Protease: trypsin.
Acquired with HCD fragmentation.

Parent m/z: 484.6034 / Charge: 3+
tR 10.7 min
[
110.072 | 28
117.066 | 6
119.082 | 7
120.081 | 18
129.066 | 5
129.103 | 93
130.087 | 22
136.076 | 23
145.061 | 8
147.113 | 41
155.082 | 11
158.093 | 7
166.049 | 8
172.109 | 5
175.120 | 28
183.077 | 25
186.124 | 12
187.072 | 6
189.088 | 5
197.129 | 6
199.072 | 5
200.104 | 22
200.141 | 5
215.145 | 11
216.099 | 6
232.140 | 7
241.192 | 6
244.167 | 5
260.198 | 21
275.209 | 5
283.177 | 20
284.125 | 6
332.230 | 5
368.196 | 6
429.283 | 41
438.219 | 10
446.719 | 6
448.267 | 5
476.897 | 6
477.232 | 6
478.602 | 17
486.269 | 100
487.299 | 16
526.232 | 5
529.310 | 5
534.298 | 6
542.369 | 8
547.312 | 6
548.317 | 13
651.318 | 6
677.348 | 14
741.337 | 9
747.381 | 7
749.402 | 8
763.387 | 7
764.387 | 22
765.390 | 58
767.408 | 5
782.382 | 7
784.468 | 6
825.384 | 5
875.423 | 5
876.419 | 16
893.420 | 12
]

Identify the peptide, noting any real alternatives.
QGAKPGEGGQLPGKK
Match probability: 98%

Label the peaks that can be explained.
129.10 y1-H2O, 130.09 y1-NH3, 147.11 y1, 158.09 a2, 215.15 y4^2, 275.21 y2, 283.18 internal KPG, 284.13 internal PGE, 332.23 y3, 368.20 b4-NH3, 429.28 y4, 446.72 b10-H2O^2, 478.60 prec-H2O^3, 534.30 y11^2, 542.37 y5, 651.32 b7-NH3, 782.38 b9, 784.47 y8, 893.42 b10-NH3

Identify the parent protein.
glutamate synthase (ferredoxin) (FdGOGAT-B, A0A866W0J1), residues 1052 to 1066; it is shared, with other genes numbering 7.

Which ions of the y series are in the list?
y1, y2, y3, y4, y5, y8 and y11.

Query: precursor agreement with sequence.
The expected m/z is 484.6037, making the error -0.6 ppm.

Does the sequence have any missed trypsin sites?
1 missed: after K14.